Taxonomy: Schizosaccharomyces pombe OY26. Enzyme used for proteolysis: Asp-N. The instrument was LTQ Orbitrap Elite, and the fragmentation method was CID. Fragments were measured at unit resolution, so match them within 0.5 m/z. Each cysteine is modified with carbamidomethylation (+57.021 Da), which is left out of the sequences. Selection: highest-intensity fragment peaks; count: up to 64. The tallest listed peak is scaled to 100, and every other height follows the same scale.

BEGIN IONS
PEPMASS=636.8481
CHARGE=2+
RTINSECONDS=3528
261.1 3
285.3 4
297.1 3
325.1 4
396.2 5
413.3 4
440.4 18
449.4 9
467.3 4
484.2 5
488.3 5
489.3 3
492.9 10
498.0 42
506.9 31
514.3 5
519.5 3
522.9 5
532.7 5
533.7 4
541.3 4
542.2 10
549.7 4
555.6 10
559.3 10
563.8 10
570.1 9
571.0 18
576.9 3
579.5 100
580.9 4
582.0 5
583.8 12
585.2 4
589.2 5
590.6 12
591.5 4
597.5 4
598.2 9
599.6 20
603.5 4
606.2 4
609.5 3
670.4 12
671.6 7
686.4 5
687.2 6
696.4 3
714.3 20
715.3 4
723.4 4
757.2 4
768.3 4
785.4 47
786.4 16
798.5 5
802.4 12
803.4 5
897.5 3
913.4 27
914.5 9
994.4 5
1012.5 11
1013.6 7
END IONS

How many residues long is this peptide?
12 residues long.

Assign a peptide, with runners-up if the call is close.
DLRETVAKVNAG
Estimated probability: 0.99

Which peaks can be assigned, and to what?
y3 (261.1), y5 (488.3), b9-H2O^2 (498.0), b9^2 (506.9), b4 (514.3), y6-H2O (541.3), y6-NH3 (542.2), y6 (559.3), b10^2 (563.8), y11^2 (579.5), b5-NH3 (598.2), a6 (686.4), b6-H2O (696.4), b6 (714.3), b6+i (715.3), b7-NH3 (768.3), b7 (785.4), b7+i (786.4), b8 (913.4), b8+i (914.5), b9 (1012.5), b9+i (1013.6)

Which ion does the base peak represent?
At m/z 579.5: y11^2, corresponding to the last 11 residues (LRETVAKVNAG), charge 2+.

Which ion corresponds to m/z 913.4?
Peak at m/z 913.4, assigned b8: the first 8 residues (DLRETVAK), charge 1+.

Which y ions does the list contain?
y3, y5, y6 and y11.

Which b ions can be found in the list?
b4, b6, b7, b8, b9 and b10.